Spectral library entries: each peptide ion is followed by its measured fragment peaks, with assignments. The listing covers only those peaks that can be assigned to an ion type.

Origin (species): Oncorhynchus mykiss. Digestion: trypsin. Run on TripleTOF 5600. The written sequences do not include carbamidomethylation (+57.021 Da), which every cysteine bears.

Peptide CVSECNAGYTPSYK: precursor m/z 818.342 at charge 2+
232.112: 1000 "a2"
260.109: 174 "b2"
310.181: 115 "y2"
329.127: 115 "b3-H2O"
347.142: 117 "b3"
348.151: 107 "internal PSY"
379.195: 115 "y3-H2O"
494.256: 634 "y4"
577.291: 88 "y5-H2O"
595.306: 465 "y5"
758.357: 88 "y6"
815.388: 645 "y7"
886.434: 292 "y8"
1143.449: 117 "y10-NH3"
1160.496: 441 "y10"
1289.527: 232 "y11"
1358.579: 117 "y12-H2O"
1359.542: 115 "y12-NH3"
1376.553: 411 "y12"
Certainty: 99%

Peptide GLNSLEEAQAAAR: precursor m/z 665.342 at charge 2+
202.083: 26 "internal NS"
285.158: 42 "b3"
300.168: 36 "y3-NH3"
354.180: 80 "b4-H2O"
372.185: 116 "b4"
388.230: 116 "y4"
467.265: 35 "b5-H2O"
516.287: 116 "y5"
587.324: 206 "y6"
716.366: 474 "y7"
845.411: 1000 "y8"
941.469: 36 "y9-NH3"
958.496: 333 "y9"
1045.536: 335 "y10"
1142.542: 45 "y11-NH3"
1159.582: 82 "y11"
Certainty: 99%

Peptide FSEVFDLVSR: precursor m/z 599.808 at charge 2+
207.114: 156 "a2"
235.105: 155 "b2"
346.135: 153 "b3-H2O"
463.216: 192 "b4"
474.296: 191 "y4"
589.331: 210 "y5"
591.284: 123 "precursor-NH3^2"
736.411: 1000 "y6"
835.466: 653 "y7"
964.518: 499 "y8"
Certainty: 99%

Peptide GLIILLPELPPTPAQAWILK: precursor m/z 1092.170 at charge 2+
260.194: 26 "y2"
278.150: 44 "internal PPT-H2O"
284.198: 891 "b3"
296.161: 97 "internal PPT"
297.156: 134 "internal PAQ"
340.187: 191 "internal LPE"
340.259: 71 "internal LII"
368.194: 134 "internal PAQA"
369.286: 351 "a4"
371.210: 38 "internal AWI"
397.283: 769 "b4"
453.269: 45 "internal LLPE"
464.253: 75 "internal PPTPA"
482.369: 195 "a5"
510.361: 542 "b5"
554.273: 108 "internal PAQAW"
559.364: 56 "y4"
592.311: 155 "internal PPTPAQ"
595.452: 39 "a6"
611.354: 69 "y11^2"
623.445: 95 "b6"
630.398: 41 "y5"
667.359: 151 "internal PAQAWI"
758.464: 35 "y6"
849.540: 68 "b8"
926.546: 240 "y8"
1027.591: 27 "y9"
1124.648: 130 "y10"
1204.653: 27 "y11-NH3"
1221.703: 1000 "y11"
1334.776: 65 "y12"
Certainty: 99%

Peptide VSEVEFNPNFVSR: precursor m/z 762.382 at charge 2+
217.085: 116 "internal SE"
391.163: 116 "internal EFN"
719.386: 1000 "y6"
816.393: 116 "y7-NH3"
833.441: 593 "y7"
980.500: 946 "y8"
1091.534: 87 "y9-H2O"
1109.531: 492 "y9"
1208.614: 235 "y10"
1262.585: 58 "b11"
1337.645: 58 "y11"
1424.694: 174 "y12"
Certainty: 99%